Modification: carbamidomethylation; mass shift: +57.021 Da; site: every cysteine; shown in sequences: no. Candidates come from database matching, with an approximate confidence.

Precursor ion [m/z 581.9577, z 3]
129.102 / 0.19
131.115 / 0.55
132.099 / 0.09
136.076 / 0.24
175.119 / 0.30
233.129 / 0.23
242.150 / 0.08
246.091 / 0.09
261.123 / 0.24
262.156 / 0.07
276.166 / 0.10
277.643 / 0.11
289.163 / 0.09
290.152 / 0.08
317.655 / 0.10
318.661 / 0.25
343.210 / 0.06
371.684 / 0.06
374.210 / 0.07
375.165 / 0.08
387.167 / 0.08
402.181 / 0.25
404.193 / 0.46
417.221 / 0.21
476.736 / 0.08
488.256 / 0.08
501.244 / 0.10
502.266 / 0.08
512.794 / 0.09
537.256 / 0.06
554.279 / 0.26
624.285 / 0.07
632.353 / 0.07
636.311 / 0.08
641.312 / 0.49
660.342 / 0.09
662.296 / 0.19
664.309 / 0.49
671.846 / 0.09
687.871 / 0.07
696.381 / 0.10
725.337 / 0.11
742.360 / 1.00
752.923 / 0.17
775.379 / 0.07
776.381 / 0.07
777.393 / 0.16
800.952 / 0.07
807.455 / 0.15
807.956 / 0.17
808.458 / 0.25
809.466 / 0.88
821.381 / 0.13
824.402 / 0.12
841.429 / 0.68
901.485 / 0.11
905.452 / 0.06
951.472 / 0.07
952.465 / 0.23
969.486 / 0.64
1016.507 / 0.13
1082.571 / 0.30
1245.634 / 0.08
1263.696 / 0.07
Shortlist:
* [Dimethyl]-QMNPYIQVTSHQNR (confidence 90%)
Monoisotopic mass: 1742.8522 Da
Share of listed intensity explained: 56%
Bond coverage: 11 of 13
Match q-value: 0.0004
Source protein: Ubiquitin-like modifier-activating enzyme 1 (Uba1, Q02053)
Observed mass: 1742.851 Da
Annotated peaks: a1 (129.102), immonium Y (136.076), y1 (175.119), int. PY-CO (233.129), int. IQ (242.150), int. MN (246.091), int. PY (261.123), y4²⁺ (277.643), y2 (289.163), y6²⁺ (371.684), int. PYI (374.210), int. NPY (375.165), b3 (402.181), y3 (417.221), y8-NH3²⁺ (476.736), int. PYIQ (502.266), y4-NH3 (537.256), y4 (554.279), y5-NH3 (624.285), y5 (641.312), b5 (662.296), y11²⁺ (671.846), y6-NH3 (725.337), y6 (742.360), b6 (775.379), y7-NH3 (824.402), y7 (841.429), y8-H2O (951.472), y8-NH3 (952.465), y8 (969.486), y9 (1082.571), y10 (1245.634)

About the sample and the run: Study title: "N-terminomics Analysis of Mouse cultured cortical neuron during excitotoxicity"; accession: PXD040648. The sample derives from Mus musculus. Recorded for this sample: strain: C57BL/6; material: primary cortical neurons (embryonic, 7 days in vitro); medium: neurobasal medium with B27; extract: N-terminal peptide enrichment (TAILS); fraction: fraction 1. Proteins were proteolysed with trypsin. These are HCD spectra acquired on LTQ Orbitrap.